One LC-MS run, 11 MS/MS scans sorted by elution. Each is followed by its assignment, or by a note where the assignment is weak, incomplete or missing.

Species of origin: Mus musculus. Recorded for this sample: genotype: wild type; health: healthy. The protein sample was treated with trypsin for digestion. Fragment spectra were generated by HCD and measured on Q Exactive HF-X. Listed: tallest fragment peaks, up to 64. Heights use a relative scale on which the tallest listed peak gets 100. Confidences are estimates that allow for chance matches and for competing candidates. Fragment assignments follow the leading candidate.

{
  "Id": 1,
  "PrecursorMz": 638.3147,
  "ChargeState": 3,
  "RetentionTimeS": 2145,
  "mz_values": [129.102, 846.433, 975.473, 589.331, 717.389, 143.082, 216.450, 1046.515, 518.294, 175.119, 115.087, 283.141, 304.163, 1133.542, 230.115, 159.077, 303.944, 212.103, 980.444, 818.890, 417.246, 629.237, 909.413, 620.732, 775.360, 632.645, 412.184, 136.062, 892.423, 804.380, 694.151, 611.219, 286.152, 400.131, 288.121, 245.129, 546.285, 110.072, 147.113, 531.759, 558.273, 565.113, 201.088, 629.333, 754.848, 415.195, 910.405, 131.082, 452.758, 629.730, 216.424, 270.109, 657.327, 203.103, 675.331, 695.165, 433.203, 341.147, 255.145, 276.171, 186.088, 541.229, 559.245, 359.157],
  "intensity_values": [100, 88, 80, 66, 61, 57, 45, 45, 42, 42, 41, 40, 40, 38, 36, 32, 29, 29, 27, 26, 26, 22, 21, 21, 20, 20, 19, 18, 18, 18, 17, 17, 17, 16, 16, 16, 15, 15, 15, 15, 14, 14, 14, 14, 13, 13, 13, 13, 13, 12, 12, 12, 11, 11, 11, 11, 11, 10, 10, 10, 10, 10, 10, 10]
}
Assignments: 147.113: y1 +K; 909.413: y9; 980.444: y10 +A; 754.848: y14^2; 818.890: y15^2 +K; 892.423: y16^2 +F; 276.171: b2 +KF; 129.102: y1-H2O; 110.072: imm H
Proposed sequence: KFKVEYHAGGSTQNSMK as its M+1 isotope 85%; alternatively anything else 15%
Matched intensity: 15%

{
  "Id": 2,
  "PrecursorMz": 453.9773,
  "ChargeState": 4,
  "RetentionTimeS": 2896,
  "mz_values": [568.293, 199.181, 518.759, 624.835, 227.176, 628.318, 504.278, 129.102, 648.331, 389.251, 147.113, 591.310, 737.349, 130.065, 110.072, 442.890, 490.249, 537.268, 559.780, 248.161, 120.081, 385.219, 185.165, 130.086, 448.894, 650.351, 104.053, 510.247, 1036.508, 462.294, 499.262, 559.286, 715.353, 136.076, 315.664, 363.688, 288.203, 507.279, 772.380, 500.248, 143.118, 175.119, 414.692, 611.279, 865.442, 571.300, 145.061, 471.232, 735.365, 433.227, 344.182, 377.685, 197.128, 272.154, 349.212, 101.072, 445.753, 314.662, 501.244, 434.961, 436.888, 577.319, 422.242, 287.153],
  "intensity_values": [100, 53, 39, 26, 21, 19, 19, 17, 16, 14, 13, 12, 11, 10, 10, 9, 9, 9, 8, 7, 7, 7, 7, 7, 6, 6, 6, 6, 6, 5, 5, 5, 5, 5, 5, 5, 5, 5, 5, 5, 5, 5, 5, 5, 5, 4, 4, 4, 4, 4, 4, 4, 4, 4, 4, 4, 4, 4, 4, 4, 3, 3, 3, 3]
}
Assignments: 147.113: y1 +K; 385.219: y3 +TH; 500.248: y4 +D; 314.662: y5^2 +Q; 414.692: b8^2; 471.232: b9^2 +L; 129.102: y1-H2O; 130.086: y1-NH3; 611.279: y5-NH3; 648.331: b12-H2O^2; 101.072: imm Q; 104.053: imm M; 110.072: imm H
Proposed sequence: NPVHN(deam)GHALLMQDTHK 70%; alternatively N(deam)PVHNGHALLMQDTHK 20%

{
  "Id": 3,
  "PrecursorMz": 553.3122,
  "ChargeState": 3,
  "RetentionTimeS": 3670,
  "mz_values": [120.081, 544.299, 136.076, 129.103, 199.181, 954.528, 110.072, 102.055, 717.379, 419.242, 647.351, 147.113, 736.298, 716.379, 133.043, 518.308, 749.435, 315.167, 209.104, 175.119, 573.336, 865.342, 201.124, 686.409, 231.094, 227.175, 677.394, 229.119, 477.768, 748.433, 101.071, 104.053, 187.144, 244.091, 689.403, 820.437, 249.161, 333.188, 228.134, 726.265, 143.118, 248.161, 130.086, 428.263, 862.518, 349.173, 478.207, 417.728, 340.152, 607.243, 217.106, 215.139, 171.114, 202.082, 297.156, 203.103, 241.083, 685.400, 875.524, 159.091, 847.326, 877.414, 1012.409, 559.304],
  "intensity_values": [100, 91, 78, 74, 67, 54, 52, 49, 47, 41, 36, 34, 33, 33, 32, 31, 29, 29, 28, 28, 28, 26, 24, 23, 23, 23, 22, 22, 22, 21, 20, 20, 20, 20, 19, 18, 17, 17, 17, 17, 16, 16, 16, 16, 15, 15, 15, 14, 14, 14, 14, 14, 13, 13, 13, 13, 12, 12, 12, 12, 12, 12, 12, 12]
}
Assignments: 147.113: y1 +K; 954.528: y9; 477.768: y9^2; 559.304: y10^2 +Y; 716.379: y13^2 +NSL; 227.175: b2 +LI; 129.103: y1-H2O; 130.086: y1-NH3; 199.181: a2; 102.055: imm E; 136.076: imm Y
Proposed sequence: LINSLYPEGQ(deam)APVKK 50%; alternatively anything else 50%

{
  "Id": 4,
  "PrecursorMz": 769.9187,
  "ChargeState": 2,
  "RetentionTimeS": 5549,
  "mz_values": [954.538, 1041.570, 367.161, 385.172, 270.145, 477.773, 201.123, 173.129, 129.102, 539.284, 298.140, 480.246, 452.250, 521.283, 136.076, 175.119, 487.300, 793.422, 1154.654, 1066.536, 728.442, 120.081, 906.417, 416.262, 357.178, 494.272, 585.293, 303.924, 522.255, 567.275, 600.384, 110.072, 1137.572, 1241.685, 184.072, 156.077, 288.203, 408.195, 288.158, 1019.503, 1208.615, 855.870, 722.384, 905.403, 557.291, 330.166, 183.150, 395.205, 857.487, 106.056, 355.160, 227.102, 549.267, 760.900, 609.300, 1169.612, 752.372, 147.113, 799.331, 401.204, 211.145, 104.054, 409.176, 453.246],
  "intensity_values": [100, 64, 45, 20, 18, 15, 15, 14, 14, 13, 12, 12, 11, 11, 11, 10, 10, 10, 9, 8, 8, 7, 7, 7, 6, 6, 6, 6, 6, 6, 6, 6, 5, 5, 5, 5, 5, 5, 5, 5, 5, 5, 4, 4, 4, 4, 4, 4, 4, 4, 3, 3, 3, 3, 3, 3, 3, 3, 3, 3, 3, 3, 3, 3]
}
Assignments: 175.119: y1 +R; 288.203: y2 +L; 416.262: y3 +Q; 487.300: y4 +A; 600.384: y5 +L; 728.442: y6 +Q; 857.487: y7 +E; 954.538: y8 +P; 477.773: y8^2; 1041.570: y9 +S; 1154.654: y10 +L; 1241.685: y11 +S; 298.140: b3 +D(-h2o)SI; 385.172: b4 +S; 585.293: b6 +LS; 367.161: b4-H2O; 480.246: b5-H2O; 567.275: b6-H2O; 270.145: a3; 357.178: a4; 557.291: a6; 173.129: int SI-CO; 201.123: int SI; 227.102: int PE; 288.158: int SIS; 355.160: int PEQ; 539.284: int PEQLA
Proposed sequence: D(-h2o)SISLSPEQLAQLR 55%; alternatively DS(-h2o)ISLSPEQLAQLR 30%; alternatively anything else 15%

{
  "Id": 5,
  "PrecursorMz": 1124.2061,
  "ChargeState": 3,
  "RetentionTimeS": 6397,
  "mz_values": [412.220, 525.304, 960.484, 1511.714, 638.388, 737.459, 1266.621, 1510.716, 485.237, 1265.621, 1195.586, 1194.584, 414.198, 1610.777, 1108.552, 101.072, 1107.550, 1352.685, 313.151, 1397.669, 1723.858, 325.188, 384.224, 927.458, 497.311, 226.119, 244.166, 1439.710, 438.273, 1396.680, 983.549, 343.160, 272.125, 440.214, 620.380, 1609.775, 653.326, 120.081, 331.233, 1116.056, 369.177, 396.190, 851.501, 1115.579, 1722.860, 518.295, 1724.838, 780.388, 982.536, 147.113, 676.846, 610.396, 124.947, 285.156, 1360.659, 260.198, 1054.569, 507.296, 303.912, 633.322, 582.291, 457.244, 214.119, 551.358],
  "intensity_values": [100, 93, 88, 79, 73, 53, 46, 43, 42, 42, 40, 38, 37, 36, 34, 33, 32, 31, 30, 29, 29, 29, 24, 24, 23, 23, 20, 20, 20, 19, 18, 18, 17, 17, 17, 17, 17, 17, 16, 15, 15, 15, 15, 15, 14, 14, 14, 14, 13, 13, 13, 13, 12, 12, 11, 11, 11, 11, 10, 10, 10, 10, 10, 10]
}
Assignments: 147.113: y1 +K; 518.295: y5; 633.322: y6 +D; 780.388: y7 +F; 927.458: y8 +F; 1352.685: y12; 676.846: y12^2; 1439.710: y13 +S; 272.125: b3 +AEA; 343.160: b4 +A; 414.198: b5 +A; 485.237: b6 +A; 582.291: b7 +P; 653.326: b8 +A; 396.190: b5-H2O; 457.244: a6; 214.119: int AAA; 285.156: int ANV; 313.151: int AAGP(ox); 101.072: imm Q; 120.081: imm F
Proposed sequence: AEAAAAPAPAAGP(ox)GQMSFTFASPTQVFFDSANVK 75%; alternatively AEAAAAPAPAAGPGQM(ox)SFTFASPTQVFFDSANVK 10%; alternatively anything else 15%

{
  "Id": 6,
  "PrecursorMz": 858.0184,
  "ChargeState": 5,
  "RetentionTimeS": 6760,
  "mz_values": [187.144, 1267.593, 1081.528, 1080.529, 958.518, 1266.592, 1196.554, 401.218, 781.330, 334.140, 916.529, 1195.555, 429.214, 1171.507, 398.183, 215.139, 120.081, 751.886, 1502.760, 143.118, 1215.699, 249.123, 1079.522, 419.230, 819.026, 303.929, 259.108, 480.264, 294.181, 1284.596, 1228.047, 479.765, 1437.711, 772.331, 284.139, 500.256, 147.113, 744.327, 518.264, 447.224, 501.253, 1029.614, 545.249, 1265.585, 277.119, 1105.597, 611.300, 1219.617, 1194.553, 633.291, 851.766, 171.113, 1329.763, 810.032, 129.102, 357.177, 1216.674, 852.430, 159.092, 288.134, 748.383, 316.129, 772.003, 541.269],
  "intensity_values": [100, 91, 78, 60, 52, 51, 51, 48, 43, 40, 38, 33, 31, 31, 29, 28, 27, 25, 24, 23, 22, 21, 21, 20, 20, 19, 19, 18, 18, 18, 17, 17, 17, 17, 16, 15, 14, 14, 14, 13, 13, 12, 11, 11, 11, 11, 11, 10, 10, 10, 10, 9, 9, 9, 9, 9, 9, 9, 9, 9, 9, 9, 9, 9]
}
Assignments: 147.113: y1 +K; 748.383: y6; 958.518: y8 +PL; 479.765: y8^2; 1105.597: y9 +F; 1219.617: y10 +N; 1502.760: y12 +PW; 751.886: y12^2; 215.139: b2 +TI; 744.327: b7; 810.032: b21^3; 129.102: y1-H2O; 501.253: y4-NH3; 294.181: b3-H2O; 187.144: a2; 398.183: int PWN; 545.249: int PWNF; 120.081: imm F; 159.092: imm W; 480.264: y8^2 13C
Proposed sequence: TIPMDGEHFC(cam)FTRHEPVGVC(cam)GQIIPWNFPLVMQGWK as its M+2 isotope 90%
Matched intensity: 30%

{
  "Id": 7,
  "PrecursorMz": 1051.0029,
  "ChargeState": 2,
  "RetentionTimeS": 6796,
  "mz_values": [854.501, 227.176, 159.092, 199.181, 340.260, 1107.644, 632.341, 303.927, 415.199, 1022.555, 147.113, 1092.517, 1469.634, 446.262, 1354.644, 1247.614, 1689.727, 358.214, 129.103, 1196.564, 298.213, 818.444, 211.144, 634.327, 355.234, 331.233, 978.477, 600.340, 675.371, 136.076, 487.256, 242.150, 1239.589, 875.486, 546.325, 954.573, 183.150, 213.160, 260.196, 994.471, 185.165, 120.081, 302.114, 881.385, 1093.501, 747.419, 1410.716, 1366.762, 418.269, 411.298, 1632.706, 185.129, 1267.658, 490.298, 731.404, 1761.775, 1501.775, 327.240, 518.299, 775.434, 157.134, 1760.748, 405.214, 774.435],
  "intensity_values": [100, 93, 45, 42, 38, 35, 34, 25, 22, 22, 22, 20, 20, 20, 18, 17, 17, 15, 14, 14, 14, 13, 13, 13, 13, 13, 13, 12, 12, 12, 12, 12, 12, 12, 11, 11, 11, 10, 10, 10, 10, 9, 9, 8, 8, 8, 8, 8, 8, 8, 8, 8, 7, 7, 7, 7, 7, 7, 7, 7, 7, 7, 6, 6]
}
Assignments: 147.113: y1 +K; 260.196: y2 +L; 331.233: y3 +A; 446.262: y4 +D; 632.341: y5 +W; 731.404: y6 +V; 818.444: y7 +S; 978.477: y8 +C(cam); 1092.517: y9 +N; 1239.589: y10 +F; 1469.634: y12 +DD; 1632.706: y13 +Y; 1689.727: y14 +G; 1760.748: y15 +A; 227.176: b2 +LL; 340.260: b3 +L; 411.298: b4 +A; 129.103: y1-H2O; 199.181: a2; 157.134: int LA-CO; 185.129: int LA; 242.150: int LAG; 298.213: int LLA; 302.114: int WD; 355.234: int LLAG; 405.214: int LAGY; 120.081: imm F; 136.076: imm Y; 159.092: imm W
Proposed sequence: LLLAGYDDFNC(cam)SVWDALK as its M+1 isotope 85%; alternatively anything else 15%
Matched intensity: 52%

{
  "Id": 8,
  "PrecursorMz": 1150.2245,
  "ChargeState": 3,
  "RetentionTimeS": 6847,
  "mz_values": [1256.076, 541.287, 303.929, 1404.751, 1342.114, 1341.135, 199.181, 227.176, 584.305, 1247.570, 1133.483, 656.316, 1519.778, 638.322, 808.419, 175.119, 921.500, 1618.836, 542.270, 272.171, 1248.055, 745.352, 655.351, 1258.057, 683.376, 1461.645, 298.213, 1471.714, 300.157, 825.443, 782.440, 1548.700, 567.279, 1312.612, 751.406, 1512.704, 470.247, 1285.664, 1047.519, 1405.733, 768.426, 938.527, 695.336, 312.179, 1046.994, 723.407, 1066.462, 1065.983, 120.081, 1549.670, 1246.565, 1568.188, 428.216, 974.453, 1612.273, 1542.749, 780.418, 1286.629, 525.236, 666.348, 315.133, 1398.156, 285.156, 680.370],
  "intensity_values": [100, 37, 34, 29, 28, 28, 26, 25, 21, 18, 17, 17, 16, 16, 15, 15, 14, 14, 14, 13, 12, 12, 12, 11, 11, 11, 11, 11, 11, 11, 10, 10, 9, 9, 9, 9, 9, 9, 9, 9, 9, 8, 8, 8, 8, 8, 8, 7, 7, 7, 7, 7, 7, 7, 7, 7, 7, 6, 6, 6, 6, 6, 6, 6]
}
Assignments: 175.119: y1 +R; 312.179: y2 +H; 470.247: y4 +GT; 541.287: y5 +A; 656.316: y6 +D; 1133.483: y9 +C(cam)W(diox)V; 1246.565: y10 +L; 1461.645: y12 +SQ; 1548.700: y13 +S; 1256.076: y22^2; 1312.612: y23^2 +L; 1341.135: y24^2 +G; 227.176: b2 +IL; 298.213: b3 +A; 655.351: b6 +QDN; 768.426: b7 +L; 825.443: b8 +G; 938.527: b9 +L; 1247.570: y22-NH3^2; 638.322: b6-NH3; 751.406: b7-NH3; 808.419: b8-NH3; 921.500: b9-NH3; 199.181: a2; 285.156: int NLG; 315.133: int AQD; 428.216: int LAQD; 120.081: imm F
Proposed sequence: ILAQDNLGLPNGLTFDAFSSQLC(cam)W(diox)VDAGTHR 85%; alternatively anything else 15%
Matched intensity: 54%

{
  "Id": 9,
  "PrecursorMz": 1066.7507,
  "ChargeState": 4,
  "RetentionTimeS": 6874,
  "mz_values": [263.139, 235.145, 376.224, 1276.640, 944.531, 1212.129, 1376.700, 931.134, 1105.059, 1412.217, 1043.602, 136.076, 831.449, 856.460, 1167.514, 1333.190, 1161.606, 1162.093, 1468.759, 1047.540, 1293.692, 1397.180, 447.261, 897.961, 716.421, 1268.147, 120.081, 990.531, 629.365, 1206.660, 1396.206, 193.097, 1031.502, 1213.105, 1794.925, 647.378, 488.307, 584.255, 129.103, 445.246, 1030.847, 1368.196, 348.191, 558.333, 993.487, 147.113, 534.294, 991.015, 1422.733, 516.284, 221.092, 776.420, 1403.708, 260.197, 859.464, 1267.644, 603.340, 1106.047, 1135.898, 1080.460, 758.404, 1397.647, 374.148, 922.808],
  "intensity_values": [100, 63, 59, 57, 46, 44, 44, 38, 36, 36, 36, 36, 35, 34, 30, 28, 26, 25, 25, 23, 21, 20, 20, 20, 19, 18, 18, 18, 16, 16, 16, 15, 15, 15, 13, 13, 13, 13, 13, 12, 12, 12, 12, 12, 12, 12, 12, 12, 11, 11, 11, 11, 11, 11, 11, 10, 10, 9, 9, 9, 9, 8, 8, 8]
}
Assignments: no ion series assigned
Proposed sequence: none found

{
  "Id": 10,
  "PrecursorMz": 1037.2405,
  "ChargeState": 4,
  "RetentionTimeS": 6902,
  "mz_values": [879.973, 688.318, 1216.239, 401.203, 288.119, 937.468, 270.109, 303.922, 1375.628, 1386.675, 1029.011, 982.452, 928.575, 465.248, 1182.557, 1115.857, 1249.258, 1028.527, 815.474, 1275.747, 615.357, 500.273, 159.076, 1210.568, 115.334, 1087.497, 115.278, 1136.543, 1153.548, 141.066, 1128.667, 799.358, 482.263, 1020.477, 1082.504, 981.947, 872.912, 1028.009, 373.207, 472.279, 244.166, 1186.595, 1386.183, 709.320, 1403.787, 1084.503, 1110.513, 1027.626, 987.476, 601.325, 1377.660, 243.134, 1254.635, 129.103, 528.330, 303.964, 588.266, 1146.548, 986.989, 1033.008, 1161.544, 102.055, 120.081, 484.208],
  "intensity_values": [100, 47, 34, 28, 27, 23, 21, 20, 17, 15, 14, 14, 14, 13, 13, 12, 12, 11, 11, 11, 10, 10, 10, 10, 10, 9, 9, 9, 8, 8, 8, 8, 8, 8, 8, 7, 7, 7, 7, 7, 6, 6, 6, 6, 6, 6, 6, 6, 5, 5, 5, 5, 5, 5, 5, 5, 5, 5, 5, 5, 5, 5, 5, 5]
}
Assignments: 465.248: y4; 709.320: y6 +EN(deam); 1084.503: y9 +FLD; 1375.628: y12 +PGH; 688.318: y12^2; 981.947: y17^2; 1087.497: y19^2 +PN; 982.452: y25^3; 1115.857: y29^3; 1153.548: y30^3 +L; 1182.557: y31^3 +S; 1216.239: y32^3 +T; 1249.258: y33^3 +V; 159.076: b2 +GT; 288.119: b3 +E; 401.203: b4 +L; 500.273: b5 +V; 601.325: b6 +T; 986.989: b18^2; 1386.183: b25^2; 1146.548: b31^3; 129.103: y1-H2O; 141.066: b2-H2O; 270.109: b3-H2O; 482.263: b5-H2O; 1377.660: b25-NH3^2; 373.207: a4; 472.279: a5; 243.134: int EL; 588.266: int PEVFD; 102.055: imm E; 120.081: imm F; 1386.675: b25^2 13C
Proposed sequence: GTELVTSLTSVLHDDKEFPNPEVFDPGHFLDEN(deam)GNFK 85%; alternatively anything else 15%
Matched intensity: 52%

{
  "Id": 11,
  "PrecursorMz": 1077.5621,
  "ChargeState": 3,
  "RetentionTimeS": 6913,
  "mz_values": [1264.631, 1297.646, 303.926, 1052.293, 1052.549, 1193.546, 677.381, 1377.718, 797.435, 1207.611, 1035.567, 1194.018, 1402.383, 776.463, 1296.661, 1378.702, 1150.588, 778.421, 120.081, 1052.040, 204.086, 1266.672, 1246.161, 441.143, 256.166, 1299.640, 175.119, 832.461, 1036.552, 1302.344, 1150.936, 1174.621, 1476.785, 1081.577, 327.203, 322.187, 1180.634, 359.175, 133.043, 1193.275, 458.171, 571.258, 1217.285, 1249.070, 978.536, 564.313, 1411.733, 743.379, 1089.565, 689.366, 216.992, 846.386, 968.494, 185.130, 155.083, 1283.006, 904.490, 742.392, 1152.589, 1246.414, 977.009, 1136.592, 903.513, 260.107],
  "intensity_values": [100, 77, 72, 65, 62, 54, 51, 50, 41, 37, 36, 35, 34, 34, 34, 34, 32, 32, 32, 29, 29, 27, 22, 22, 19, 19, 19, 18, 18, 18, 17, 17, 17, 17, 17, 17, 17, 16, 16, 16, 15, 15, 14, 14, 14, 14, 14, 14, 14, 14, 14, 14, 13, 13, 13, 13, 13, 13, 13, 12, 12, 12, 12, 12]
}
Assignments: 175.119: y1 +R; 322.187: y2 +F; 677.381: y6; 778.421: y7 +T; 978.536: y9 +SL; 1035.567: y10 +G; 1150.588: y11 +D; 1207.611: y12 +G; 1264.631: y13 +G; 1377.718: y14 +I; 689.366: y14^2; 1476.785: y15 +V; 1136.592: y22^2; 185.130: b2 +LA; 256.166: b3 +A; 327.203: b4 +A; 1266.672: b12; 1089.565: b21-H2O^2; 1297.646: b26-NH3^2; 120.081: imm F; 133.043: imm C(cam)
Proposed sequence: LAAAYN(deam)LLQHGITNLC(cam)VIGGDGSLTGANIFR 75%; alternatively LAAAYNLLQHGITNLC(cam)VIGGDGSLTGANIFR as its M+1 isotope 10%; alternatively LAAAYNLLQ(deam)HGITNLC(cam)VIGGDGSLTGANIFR 10%